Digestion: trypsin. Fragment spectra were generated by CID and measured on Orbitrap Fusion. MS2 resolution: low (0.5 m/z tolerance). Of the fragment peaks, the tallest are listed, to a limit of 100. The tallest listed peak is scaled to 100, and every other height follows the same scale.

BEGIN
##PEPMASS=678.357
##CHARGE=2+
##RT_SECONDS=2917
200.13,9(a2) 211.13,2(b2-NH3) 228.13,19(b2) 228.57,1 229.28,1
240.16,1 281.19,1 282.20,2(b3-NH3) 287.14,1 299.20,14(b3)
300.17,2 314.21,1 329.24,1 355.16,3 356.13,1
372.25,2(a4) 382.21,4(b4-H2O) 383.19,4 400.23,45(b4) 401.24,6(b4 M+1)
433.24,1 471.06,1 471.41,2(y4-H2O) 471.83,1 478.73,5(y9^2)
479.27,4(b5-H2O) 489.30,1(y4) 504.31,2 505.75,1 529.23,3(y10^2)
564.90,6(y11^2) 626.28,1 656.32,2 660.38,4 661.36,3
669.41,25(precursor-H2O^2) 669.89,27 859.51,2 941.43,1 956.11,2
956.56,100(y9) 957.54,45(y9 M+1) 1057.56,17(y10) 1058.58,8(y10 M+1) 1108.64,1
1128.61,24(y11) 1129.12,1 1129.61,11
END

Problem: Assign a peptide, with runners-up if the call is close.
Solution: NIATPPTGDQITK
Match probability: 0.99
Alternatives: none

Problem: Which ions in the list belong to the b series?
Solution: b2, b3 and b4.

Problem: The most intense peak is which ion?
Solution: At m/z 956.56: y9, corresponding to the last 9 residues (PPTGDQITK), charge 1+.